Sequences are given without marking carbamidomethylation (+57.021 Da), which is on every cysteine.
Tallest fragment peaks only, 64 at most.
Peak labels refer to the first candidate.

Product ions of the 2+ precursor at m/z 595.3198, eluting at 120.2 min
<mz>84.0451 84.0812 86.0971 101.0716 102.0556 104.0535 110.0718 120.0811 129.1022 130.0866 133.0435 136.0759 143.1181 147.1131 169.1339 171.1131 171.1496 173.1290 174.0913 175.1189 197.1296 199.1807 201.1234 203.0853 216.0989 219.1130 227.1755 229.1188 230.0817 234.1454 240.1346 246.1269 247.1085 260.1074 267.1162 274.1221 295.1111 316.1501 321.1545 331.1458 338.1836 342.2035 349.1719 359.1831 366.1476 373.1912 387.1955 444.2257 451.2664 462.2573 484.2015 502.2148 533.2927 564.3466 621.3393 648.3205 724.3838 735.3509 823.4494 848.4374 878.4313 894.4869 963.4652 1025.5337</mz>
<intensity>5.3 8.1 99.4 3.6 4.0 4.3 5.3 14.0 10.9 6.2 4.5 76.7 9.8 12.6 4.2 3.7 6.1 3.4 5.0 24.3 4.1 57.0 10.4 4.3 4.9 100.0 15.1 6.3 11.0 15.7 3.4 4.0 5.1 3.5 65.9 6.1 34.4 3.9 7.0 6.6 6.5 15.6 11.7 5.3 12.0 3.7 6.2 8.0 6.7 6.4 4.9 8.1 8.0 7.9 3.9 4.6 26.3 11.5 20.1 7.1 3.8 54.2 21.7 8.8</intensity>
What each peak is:
147.1131	y1
234.1454	y2
349.1719	y3
462.2573	y4
533.2927	y5
648.3205	y6
735.3509	y7
848.4374	y8
963.4652	y9
227.1755	b2
342.2035	b3
129.1022	y1-H2O
130.0866	y1-NH3
316.1501	y6-NH3^2+
823.4494	b8-H2O
199.1807	a2
84.0812	imm(K-NH3)
86.0971	imm(L/I)
Candidate: LLDLSDALDSK (99%)
Modified residues: none; Molecular formula: C51H88N12O20; Mass error: +1.1 ppm; Bond coverage: 9 of 10; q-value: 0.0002; From protein: PA14 domain-containing protein (CELE_F13B6.3, O44483); Residues: 18-28; Species: Caenorhabditis elegans; Observed mass: 1188.625 Da; Order not shown by the fragments: none
Probably co-isolated: YMAVCLLYR [z=2] - y1 175.1189, b2 295.1111, y2 338.1836, b3 366.1476, y3 451.2664, y5 724.3838, y7 894.4869, y8 1025.5337

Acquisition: Species listed for the study: Caenorhabditis elegans and Homo sapiens. The peptides come from proteins digested with trypsin. Instrument used: Q Exactive HF. Fragmentation used: HCD.